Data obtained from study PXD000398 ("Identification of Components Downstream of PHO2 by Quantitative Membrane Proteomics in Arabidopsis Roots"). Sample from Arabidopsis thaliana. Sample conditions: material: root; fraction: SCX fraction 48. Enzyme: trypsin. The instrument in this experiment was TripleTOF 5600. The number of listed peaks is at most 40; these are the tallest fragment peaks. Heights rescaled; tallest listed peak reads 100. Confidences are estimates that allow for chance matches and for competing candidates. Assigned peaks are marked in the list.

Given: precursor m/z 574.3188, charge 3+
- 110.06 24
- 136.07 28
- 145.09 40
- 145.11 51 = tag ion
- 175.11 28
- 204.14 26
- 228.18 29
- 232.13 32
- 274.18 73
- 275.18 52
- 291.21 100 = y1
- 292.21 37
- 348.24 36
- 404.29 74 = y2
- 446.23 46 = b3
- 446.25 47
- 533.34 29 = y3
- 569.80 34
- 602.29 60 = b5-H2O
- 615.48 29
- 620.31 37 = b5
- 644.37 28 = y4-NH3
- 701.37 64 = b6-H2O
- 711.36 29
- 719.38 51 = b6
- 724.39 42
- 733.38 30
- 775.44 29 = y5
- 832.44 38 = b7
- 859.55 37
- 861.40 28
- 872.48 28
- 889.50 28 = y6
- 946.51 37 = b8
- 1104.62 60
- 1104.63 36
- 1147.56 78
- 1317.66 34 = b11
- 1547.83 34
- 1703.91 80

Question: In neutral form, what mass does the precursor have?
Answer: With 1.00728 as the proton mass, (m/z − 1.00728) × 3 = 1719.935 Da.

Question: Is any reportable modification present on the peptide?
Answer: The answer is yes: an iTRAQ 4-plex tag on the N-terminus and an iTRAQ 4-plex tag on K13.

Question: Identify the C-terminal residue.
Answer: K (lysine).

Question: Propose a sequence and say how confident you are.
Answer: (+144.10)-SVDSSVINNQELK(+144.10), 0.99

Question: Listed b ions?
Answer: b3, b5, b6, b7, b8 and b11.